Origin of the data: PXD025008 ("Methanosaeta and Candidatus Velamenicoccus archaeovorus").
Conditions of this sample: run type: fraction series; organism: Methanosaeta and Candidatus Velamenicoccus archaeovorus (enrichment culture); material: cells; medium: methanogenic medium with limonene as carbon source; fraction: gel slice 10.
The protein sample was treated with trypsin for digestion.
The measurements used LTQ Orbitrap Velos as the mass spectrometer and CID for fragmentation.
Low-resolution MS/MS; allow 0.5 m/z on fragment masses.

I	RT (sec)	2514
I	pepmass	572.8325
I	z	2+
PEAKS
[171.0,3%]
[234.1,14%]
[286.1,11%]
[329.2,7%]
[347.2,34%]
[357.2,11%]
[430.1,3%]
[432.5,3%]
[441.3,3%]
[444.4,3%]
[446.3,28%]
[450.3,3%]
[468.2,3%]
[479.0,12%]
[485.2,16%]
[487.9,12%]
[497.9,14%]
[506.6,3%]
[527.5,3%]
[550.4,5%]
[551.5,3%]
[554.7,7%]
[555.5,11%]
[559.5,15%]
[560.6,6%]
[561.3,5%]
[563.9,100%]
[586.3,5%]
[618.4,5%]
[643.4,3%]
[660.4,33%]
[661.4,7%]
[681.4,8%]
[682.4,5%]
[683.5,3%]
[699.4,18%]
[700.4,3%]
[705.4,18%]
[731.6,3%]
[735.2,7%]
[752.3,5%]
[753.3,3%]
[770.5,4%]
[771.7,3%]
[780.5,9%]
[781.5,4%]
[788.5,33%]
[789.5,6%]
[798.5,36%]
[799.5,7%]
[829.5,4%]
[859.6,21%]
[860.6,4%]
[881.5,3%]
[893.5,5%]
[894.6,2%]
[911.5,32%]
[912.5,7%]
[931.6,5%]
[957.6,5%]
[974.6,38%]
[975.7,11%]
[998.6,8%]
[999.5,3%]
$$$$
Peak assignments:
- 234.1: y2+
- 286.1: b3+
- 347.2: y3+
- 357.2: b4+
- 446.3: y4+
- 468.2: b5-NH3+
- 479.0: y9-H2O++
- 485.2: b5+
- 487.9: y9++
- 559.5: y5+
- 560.6: y5+ isotope
- 563.9: parent-H2O++
- 586.3: b6+
- 643.4: y6-NH3+
- 660.4: y6+
- 661.4: y6+ isotope
- 681.4: b7-H2O+
- 699.4: b7+
- 700.4: b7+ isotope
- 780.5: b8-H2O+
- 788.5: y7+
- 789.5: y7+ isotope
- 798.5: b8+
- 799.5: b8+ isotope
- 859.6: y8+
- 860.6: y8+ isotope
- 893.5: b9-H2O+
- 911.5: b9+
- 912.5: b9+ isotope
- 957.6: y9-NH3+
- 974.6: y9+
- 975.7: y9+ isotope
- 998.6: b10+
- 999.5: b10+ isotope
Candidate sequences:
1. GLDAQTLVISK	high, 99%
Calculated mass: 1143.6499 Da
Precursor neutral mass: 1143.650 Da
Residues whose order the peaks leave open: G1-L2